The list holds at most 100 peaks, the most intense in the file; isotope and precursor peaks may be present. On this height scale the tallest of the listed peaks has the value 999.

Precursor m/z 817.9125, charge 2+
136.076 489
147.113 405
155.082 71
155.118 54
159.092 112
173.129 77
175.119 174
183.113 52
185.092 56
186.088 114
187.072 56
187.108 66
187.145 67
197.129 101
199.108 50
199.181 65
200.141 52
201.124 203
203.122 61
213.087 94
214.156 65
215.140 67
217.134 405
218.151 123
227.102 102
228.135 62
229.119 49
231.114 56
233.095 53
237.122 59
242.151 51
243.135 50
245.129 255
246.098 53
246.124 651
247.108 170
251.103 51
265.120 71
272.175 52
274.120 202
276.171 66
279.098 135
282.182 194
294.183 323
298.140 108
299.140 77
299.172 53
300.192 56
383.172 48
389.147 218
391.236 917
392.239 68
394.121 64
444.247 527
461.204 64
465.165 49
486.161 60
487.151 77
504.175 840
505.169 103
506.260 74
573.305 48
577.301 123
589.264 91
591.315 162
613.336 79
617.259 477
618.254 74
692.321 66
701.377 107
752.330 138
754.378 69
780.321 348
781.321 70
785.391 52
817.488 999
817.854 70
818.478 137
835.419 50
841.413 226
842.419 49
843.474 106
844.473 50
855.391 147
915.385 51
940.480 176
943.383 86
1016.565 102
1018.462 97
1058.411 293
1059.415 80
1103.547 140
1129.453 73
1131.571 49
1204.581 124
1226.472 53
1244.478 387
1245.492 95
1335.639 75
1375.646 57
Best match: LSVMTYVSYFPEAK [99%]
Precursor error: +2.6 ppm; Matched intensity: 23%; Bonds covered: 11 of 13; Precursor neutral mass: 1633.810 Da; Cleavage: one end was not made by the enzyme
Annotation:
m/z 136.076: imm. Y
m/z 147.113: y1
m/z 173.129: a2
m/z 183.113: b2-H2O
m/z 200.141: y2-H2O
m/z 201.124: b2
m/z 218.151: y2
m/z 282.182: b3-H2O
m/z 298.140: internal PEA
m/z 300.192: b3
m/z 444.247: y4
m/z 573.305: y5-H2O
m/z 591.315: y5
m/z 754.378: y6
m/z 841.413: y7
m/z 842.419: y7+i
m/z 940.480: y8
m/z 1103.547: y9
m/z 1204.581: y10
m/z 1335.639: y11

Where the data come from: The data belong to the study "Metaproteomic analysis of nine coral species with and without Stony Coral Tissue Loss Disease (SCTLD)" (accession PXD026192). The protein sample was treated with trypsin for digestion. The spectra were recorded on Orbitrap Fusion Lumos.